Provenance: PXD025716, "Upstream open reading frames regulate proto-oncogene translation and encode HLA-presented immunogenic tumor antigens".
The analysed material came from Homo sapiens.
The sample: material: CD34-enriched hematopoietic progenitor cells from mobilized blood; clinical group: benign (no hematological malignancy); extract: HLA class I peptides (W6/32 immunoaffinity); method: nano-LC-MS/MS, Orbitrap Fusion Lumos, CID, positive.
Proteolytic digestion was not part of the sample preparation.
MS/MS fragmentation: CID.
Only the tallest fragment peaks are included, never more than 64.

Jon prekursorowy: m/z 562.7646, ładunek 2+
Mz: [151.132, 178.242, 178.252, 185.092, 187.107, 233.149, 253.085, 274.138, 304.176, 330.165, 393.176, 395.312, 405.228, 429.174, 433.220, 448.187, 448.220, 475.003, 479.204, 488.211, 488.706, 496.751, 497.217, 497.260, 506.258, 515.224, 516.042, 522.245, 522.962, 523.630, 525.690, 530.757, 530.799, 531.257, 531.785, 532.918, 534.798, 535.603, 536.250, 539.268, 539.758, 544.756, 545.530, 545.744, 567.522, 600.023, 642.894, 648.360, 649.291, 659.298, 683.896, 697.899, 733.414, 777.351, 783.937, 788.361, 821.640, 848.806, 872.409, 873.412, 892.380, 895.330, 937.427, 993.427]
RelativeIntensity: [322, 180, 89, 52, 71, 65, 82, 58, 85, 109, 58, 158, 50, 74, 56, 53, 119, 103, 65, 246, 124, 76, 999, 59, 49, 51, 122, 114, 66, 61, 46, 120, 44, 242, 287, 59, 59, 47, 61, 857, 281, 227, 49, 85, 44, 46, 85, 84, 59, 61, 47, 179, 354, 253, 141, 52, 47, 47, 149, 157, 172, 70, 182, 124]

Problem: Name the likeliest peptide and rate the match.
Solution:
1. FREESQDTL [99%]

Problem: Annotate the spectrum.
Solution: 497.217 -> b8 2+, 777.351 -> b6, 488.211 -> b8-H2O 2+, 892.380 -> b7, 488.706 -> b8-NH3 2+, 993.427 -> b8, 330.165 -> y3-H2O, 304.176 -> b2, 233.149 -> y2, 649.291 -> b5, 433.220 -> b3, 405.228 -> a3

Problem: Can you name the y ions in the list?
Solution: y2.

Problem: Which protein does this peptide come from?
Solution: C-myc promoter-binding protein (DENND4A, Q7Z401), residues 1291 to 1299.

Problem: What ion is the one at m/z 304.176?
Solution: The ion b2 gives the peak at m/z 304.176; it corresponds to the first 2 residues (FR), charge 1+.

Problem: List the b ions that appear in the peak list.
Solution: b2, b3, b5, b6, b7 and b8.